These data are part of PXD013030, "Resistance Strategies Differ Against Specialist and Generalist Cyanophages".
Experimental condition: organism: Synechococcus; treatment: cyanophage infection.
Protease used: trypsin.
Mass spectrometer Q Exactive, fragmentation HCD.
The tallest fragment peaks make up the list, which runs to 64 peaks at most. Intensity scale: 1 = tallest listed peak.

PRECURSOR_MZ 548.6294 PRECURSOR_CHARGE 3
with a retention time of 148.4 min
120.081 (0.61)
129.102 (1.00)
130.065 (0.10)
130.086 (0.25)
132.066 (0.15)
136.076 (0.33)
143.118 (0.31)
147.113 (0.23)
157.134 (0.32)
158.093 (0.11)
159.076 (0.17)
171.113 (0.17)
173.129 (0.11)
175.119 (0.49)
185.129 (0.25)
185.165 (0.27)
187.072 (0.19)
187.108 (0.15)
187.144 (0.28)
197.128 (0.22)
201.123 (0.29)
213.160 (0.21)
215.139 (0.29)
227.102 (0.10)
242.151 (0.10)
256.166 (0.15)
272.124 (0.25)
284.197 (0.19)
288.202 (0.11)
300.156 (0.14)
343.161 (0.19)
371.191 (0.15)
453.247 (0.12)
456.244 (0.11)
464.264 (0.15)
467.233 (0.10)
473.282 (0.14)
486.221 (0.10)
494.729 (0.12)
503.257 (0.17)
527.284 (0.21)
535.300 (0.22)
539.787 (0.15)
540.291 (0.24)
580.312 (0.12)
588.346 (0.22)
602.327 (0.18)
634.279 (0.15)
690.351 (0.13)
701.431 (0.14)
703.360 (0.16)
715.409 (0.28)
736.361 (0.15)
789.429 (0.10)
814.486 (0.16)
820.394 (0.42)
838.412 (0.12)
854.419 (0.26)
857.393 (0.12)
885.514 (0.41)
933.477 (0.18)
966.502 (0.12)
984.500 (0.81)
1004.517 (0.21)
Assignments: 147.113 = y1 +K | 820.394 = y8 | 933.477 = y9 +I | 1004.517 = y10 +A | 272.124 = b2 +[+57.0215]-VD | 343.161 = b3 +A | 456.244 = b4 +L | 527.284 = b5 +A | 130.086 = y1-NH3 | 129.102 = a1 | 242.151 = int(AIG) | 256.166 = int(ALA) | 300.156 = int(DAL) | 371.191 = int(DALA) | 136.076 = immonium Y
Rank 1: [+57.0215]-VDALAIAIGTSHGAYK
Reliability: 70%
Alternatives: VD[+57.0215]ALAIAIGTSHGAYK (5%); other (25%)
Too few site-determining ions to place the modification firmly.
Measured neutral mass: 1642.866 Da